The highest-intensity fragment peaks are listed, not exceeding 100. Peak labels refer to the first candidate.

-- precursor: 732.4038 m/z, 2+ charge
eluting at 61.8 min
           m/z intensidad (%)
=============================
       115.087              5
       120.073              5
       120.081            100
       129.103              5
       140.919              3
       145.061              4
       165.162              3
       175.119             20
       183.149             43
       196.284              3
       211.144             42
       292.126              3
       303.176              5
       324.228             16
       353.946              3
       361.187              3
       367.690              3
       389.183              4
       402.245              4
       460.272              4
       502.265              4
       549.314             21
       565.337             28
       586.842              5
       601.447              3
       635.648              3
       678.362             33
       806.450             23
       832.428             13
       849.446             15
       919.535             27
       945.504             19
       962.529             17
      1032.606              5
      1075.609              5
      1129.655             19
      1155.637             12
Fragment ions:
| m/z | ion |
|---|---|
| 120.081 | F immonium |
| 175.119 | y1 |
| 183.149 | int. PL-CO |
| 211.144 | int. PL |
| 303.176 | y2 |
| 324.228 | int. PLL |
| 402.245 | y3 |
| 460.272 | y7²⁺ |
| 549.314 | y4 |
| 565.337 | y9²⁺ |
| 678.362 | y5 |
| 806.450 | y6 |
| 919.535 | y7 |
| 1032.606 | y8 |
| 1129.655 | y9 |
Putative peptide: [+43.0058]-SGFPLLKEFVQR
Estimated confidence: 98%
Modifications: carbamylation on the N-terminus; Molecular formula: C68H106N18O18; Calculated mass: 1462.7932 Da; Precursor mass error: -0.1 ppm; Intensity explained: 73%; Backbone bonds with an ion: 9 of 11; Protein match: Collagen alpha-3(VI) chain (COL6A3, P12111); Species: Homo sapiens; Observed mass: 1462.793 Da; Residues the ladder does not order: S1-F3

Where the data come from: The specimen is from Homo sapiens. Sample conditions: material: lung tissue; clinical group: lung squamous cell carcinoma tumor; method: label-free LC-MS/MS, Q Exactive, basic reversed-phase fractionation; fraction: bRPLC fraction 01. Proteolysis was carried out with trypsin. Dissociation method: HCD.